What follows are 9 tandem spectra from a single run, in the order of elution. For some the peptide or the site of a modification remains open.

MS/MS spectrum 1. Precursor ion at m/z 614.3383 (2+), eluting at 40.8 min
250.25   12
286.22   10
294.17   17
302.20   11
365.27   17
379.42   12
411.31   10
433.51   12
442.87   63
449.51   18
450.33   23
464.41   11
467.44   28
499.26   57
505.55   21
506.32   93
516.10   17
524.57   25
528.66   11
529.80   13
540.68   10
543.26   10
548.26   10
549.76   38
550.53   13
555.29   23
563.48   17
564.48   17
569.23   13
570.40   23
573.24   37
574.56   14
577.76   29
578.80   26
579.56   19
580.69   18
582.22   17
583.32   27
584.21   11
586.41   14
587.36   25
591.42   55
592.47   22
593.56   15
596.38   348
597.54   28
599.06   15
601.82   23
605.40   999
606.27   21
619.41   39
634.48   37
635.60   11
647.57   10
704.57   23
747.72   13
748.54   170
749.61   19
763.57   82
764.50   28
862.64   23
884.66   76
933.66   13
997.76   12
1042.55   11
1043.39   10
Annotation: 506.32: y4, 619.41: y5, 748.54: y6, 884.66: y7, 442.87: y7²⁺, 591.42: b5-H2O, 704.57: b6-H2O, 605.40: p-H2O²⁺, 749.61: y6 M+1
Top hit: ETIK[+8.0142]EIGYTR[+10.0083]
Match probability: 0.99

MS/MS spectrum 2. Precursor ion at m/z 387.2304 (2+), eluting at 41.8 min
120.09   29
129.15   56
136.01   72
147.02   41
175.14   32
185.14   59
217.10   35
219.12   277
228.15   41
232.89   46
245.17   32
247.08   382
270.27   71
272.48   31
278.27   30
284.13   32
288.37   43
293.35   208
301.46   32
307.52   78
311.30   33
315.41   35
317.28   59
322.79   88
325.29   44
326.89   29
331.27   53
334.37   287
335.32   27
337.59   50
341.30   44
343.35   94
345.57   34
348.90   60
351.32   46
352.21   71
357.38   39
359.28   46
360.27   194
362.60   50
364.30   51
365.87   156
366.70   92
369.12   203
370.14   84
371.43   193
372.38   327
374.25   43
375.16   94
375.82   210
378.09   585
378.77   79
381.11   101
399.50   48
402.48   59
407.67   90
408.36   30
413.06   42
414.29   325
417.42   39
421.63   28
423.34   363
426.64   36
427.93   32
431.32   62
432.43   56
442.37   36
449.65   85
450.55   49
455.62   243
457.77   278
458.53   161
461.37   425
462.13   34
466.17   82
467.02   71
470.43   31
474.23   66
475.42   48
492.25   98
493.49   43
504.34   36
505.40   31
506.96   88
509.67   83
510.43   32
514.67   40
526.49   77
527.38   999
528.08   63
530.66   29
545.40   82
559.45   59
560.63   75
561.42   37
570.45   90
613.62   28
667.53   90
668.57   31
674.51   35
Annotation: 185.14: y1, 343.35: y3, 414.29: y4, 527.38: y5, 674.51: y6, 247.08: b2, 360.27: b3, 431.32: b4, 219.12: a2, 378.09: p-H2O²⁺, 120.09: imm F
Top hit: VFLATGR[+10.0083]
Match probability: 0.95

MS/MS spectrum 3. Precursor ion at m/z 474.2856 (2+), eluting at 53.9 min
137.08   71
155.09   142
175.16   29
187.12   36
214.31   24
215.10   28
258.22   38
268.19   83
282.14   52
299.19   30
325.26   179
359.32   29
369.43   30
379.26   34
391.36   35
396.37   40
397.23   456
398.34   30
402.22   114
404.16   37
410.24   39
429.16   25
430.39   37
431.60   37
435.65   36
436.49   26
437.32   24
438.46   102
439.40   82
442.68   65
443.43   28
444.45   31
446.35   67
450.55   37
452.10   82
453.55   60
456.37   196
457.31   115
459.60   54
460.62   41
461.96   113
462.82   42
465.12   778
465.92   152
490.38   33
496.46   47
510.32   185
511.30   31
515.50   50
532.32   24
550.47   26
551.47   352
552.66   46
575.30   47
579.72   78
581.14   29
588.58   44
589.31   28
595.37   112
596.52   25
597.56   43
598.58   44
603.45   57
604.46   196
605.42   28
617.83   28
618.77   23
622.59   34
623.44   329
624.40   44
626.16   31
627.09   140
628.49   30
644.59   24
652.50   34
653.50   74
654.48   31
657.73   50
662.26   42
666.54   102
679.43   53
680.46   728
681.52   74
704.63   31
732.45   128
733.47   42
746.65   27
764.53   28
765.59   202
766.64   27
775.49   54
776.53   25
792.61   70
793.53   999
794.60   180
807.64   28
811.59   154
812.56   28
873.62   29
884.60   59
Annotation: 155.09: y1, 268.19: y2, 325.26: y3, 438.46: y4, 551.47: y5, 666.54: y6, 282.14: b2, 397.23: b3, 510.32: b4, 623.44: b5, 680.46: b6, 793.53: b7, 764.53: y7-NH3, 379.26: b3-H2O, 775.49: b7-H2O, 595.37: a5, 465.12: p-H2O²⁺, 398.34: b3 M+1, 511.30: b4 M+1, 552.66: y5 M+1, 624.40: b5 M+1, 681.52: b6 M+1, 794.60: b7 M+1
Top hit: R[+10.0083]DDLLGLK[+8.0142]
Match probability: 0.99

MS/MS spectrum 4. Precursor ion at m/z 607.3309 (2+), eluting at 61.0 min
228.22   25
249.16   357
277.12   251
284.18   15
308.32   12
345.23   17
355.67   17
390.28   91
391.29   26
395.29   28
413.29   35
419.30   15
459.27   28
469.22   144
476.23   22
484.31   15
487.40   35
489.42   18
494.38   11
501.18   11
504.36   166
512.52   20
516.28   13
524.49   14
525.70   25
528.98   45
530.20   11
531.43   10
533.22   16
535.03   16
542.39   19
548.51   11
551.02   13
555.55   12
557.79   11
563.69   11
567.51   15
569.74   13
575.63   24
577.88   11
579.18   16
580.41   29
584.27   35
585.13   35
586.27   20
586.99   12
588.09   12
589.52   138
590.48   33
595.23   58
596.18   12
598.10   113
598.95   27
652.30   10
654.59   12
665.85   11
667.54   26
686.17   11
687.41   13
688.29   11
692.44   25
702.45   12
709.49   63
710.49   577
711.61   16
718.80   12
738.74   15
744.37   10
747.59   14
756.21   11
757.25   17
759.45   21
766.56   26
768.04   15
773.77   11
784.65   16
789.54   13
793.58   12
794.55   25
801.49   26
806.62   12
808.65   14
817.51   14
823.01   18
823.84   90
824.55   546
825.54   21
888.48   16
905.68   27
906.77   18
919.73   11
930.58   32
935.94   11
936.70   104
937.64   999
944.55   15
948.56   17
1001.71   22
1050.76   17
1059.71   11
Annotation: 413.29: y3, 710.49: y6, 824.55: y7, 937.64: y8, 469.22: y8²⁺, 277.12: b2, 390.28: b3, 504.36: b4, 801.49: b7, 930.58: b8, 395.29: y3-H2O, 692.44: y6-H2O, 487.40: b4-NH3, 249.16: a2, 391.29: b3 M+1, 711.61: y6 M+1, 825.54: y7 M+1
Top hit: YIINPTVEEK[+8.0142]
Match probability: 0.99

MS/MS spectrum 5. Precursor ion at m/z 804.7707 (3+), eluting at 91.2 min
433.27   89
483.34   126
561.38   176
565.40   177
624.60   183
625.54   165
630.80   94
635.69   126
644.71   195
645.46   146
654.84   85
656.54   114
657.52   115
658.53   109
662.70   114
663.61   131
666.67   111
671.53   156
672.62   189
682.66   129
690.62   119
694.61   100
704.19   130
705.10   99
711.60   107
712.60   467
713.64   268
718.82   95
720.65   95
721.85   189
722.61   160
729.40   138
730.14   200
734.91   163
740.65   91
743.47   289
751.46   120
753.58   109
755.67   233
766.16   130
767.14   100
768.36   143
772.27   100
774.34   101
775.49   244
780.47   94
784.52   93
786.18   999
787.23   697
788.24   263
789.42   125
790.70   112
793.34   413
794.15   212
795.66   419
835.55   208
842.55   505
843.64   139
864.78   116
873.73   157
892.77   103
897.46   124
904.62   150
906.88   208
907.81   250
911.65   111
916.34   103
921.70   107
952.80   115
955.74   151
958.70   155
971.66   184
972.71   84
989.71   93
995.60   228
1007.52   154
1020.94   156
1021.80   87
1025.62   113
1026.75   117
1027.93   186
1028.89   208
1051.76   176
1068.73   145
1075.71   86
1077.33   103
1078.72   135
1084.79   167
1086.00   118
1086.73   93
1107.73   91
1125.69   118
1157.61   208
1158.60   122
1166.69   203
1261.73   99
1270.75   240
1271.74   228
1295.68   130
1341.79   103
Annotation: 565.40: y5, 753.58: y7, 911.65: y9, 1025.62: y10, 654.84: y13²⁺, 835.55: y16²⁺, 743.47: b7, 694.61: b13²⁺, 751.46: b14²⁺
Top hit: AK[+8.0142]ADSYVPYTIAVNGTSTPILSK[+8.0142]
Match probability: 0.99

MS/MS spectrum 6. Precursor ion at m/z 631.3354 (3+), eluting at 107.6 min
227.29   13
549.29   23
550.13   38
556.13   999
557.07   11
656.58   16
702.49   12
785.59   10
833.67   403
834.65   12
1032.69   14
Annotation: 549.29: y9²⁺, 833.67: y15²⁺, 556.13: y15³⁺, 550.13: y15-H2O³⁺
Top hit: LLPGSLVDIHNFTDANR[+10.0083]
Match probability: 0.60

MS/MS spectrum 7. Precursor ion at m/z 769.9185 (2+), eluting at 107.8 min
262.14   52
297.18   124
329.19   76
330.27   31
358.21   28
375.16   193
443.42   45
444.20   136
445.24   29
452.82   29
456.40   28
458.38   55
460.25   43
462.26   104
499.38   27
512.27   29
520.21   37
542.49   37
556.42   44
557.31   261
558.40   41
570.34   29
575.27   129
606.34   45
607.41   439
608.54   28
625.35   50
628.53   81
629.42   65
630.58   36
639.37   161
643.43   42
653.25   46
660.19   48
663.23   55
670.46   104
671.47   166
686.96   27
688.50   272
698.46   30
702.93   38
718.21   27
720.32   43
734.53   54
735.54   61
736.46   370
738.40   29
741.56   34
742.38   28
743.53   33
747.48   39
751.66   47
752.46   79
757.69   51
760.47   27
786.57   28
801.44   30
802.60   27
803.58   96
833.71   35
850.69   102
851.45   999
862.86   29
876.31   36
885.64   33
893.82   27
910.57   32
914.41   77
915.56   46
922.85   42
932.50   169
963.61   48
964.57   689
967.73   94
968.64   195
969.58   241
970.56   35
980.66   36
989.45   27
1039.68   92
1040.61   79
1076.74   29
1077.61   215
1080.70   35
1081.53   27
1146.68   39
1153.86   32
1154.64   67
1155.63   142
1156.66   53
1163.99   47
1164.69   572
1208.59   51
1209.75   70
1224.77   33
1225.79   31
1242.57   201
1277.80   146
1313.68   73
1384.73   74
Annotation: 297.18: y3, 607.41: y6, 736.46: y7, 851.45: y8, 964.57: y9, 1077.61: y10, 1164.69: y11, 1277.80: y12, 639.37: y12²⁺, 262.14: b2, 375.16: b3, 462.26: b4, 575.27: b5, 688.50: b6, 803.58: b7, 932.50: b8, 1242.57: b11, 1313.68: b12, 1384.73: b13, 1146.68: y11-H2O, 358.21: b3-NH3, 444.20: b4-H2O, 557.31: b5-H2O, 670.46: b6-H2O, 671.47: b6-NH3, 914.41: b8-H2O, 608.54: y6 M+1
Top hit: NFISLLDEPNVAAK[+8.0142]
Match probability: 0.99

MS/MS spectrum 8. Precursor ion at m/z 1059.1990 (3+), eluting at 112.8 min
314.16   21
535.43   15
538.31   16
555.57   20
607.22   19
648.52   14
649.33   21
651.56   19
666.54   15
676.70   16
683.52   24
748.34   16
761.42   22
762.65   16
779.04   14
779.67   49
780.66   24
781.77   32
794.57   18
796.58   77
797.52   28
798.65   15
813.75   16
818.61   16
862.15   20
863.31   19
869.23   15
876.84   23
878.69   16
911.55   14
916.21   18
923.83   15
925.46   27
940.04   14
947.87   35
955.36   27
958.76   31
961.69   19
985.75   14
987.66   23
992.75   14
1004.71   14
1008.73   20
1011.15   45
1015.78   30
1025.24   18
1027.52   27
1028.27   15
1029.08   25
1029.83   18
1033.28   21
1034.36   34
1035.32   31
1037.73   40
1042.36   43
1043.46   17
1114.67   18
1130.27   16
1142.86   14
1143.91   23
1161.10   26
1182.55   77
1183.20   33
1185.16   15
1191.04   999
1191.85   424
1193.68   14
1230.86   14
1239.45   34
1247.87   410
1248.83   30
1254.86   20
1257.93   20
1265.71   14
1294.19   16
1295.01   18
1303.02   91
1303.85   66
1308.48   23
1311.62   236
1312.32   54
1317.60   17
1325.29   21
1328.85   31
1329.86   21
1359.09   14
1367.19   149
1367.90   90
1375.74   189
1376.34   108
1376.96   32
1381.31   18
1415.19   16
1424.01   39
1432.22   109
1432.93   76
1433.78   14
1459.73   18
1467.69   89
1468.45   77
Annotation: 1191.04: y22²⁺, 1311.62: y24²⁺, 1432.22: y26²⁺, 1467.69: y27²⁺, 314.16: b3, 683.52: b6, 1325.29: b24²⁺, 1303.02: y24-NH3²⁺
Top hit: NQALQQLPNFQTALNAANNEANK[+8.0142]FGSNNK[+8.0142]
Match probability: 0.75

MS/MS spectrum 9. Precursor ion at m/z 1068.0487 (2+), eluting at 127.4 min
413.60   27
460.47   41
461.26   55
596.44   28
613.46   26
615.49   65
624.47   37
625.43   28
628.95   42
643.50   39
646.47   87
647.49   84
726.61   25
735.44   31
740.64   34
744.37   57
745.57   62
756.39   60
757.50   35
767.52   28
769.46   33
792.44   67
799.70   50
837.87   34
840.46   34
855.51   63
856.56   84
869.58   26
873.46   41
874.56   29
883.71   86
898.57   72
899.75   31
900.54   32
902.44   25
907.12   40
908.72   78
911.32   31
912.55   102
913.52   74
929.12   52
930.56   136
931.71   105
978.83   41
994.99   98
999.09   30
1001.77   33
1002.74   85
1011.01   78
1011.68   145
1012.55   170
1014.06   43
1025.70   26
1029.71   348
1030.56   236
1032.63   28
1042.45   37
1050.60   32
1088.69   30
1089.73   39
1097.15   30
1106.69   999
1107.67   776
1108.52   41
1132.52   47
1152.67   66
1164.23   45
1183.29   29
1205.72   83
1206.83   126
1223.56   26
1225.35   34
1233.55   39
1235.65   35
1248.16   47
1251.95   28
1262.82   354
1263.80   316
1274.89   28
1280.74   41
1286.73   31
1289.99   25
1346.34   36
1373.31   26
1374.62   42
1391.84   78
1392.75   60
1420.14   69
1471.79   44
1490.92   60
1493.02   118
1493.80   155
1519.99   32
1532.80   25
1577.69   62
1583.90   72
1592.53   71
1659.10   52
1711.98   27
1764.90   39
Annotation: 460.47: y4, 646.47: y6, 745.57: y7, 908.72: y8, 1106.69: y10, 1205.72: y11, 1262.82: y12, 1391.84: y13, 1493.02: y14, 643.50: b6, 873.46: b8, 930.56: b9, 1029.71: b10, 1088.69: y10-H2O, 1089.73: y10-NH3, 855.51: b8-H2O, 912.55: b9-H2O, 1011.68: b10-H2O, 1012.55: b10-NH3, 1471.79: b14-H2O, 615.49: a6, 874.56: b8 M+1, 913.52: b9-H2O M+1, 1030.56: b10 M+1, 1107.67: y10 M+1, 1263.80: y12 M+1, 1392.75: y13 M+1
Top hit: EITEAVTEGVPTYVSVFAGR[+10.0083]
Match probability: 0.90

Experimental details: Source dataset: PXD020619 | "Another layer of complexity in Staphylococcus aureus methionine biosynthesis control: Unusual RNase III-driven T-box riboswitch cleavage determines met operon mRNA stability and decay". Source species: Staphylococcus aureus subsp. aureus str. Newman. Glass-bead lysis, TCEP reduction, iodoacetamide alkylation, tryptic in-solution digest, C18 ZipTip desalting; nanoLC (20 cm C18, 180 min acetonitrile gradient) on Orbitrap Elite/Velos Pro, full scan at 60,000 resolution, top-20 CID MS/MS in ion trap. The sample was digested using trypsin. Dissociation method: CID. Fragment m/z values are accurate only to about 0.5.